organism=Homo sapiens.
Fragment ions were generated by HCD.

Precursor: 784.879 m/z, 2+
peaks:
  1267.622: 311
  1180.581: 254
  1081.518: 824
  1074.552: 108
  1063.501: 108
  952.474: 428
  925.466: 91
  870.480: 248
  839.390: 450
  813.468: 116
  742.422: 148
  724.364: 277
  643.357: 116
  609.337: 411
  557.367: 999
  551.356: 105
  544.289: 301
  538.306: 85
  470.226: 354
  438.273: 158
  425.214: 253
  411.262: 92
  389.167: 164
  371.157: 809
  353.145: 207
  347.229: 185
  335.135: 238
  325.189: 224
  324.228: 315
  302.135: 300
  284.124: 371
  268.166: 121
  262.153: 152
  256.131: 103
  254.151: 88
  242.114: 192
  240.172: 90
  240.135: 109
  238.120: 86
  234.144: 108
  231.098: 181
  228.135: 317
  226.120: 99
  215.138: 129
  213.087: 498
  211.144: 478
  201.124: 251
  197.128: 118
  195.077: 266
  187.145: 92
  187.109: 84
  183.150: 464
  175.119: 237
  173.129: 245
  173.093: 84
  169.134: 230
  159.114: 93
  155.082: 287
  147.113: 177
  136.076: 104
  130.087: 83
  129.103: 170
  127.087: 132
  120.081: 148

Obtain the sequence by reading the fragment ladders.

The precursor appears at m/z 784.879 with charge 2+; its neutral mass is 1567.743 Da.

We read the y series from the C-terminus, starting from water plus a proton (19.018):
y1 175.119: +156.101 = R
y2 262.153: +87.034 = S
y3 425.214: +163.061 = Y
y5 609.337: +184.123 = possibly A + L/I
y6 724.364: +115.027 = D
y7 839.390: +115.026 = D
y8 952.474: +113.084 = L/I
y9 1081.518: +129.044 = E
y10 1180.581: +99.063 = V
y11 1267.622: +87.041 = S
Mass difference, last y ion to MH+: 301.13 = a gap, left open

b series, N-terminal residue first, counted from a proton (1.007):
b2 231.098: +230.091 = possibly E + T, or M + V
b3 302.135: +71.037 = A
b4 389.167: +87.032 = S

From these steps alone: (230.091 Da)ASVELDD(184.123 Da)YSR. Leu and Ile weigh the same, so both are written L.

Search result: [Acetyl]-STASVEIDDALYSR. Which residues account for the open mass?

[Acetyl]-ST weighs 230.090, for the gap of 230.091.
AL weighs 184.121, for the gap of 184.123.
Peptide mass: 1567.737 Da (calculated).

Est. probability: 99%
Fragment assignments:
ion	m/z
y1 +R	175.12
y2 +S	262.15
y3 +Y	425.21
y5 +AL	609.34
y6 +D	724.36
y7 +D	839.39
y8 +I	952.47
y9 +E	1081.52
y10 +V	1180.58
y11 +S	1267.62
b2 +[Acetyl]-ST	231.10
b3 +A	302.14
b4 +S	389.17
y9-18	1063.50
b2-18	213.09
b3-18	284.12
b4-18	371.16
b5-18	470.23
internal TA-18	155.08
internal SV-28	159.11
internal TA	173.09
internal SV	187.11
immonium Y	136.08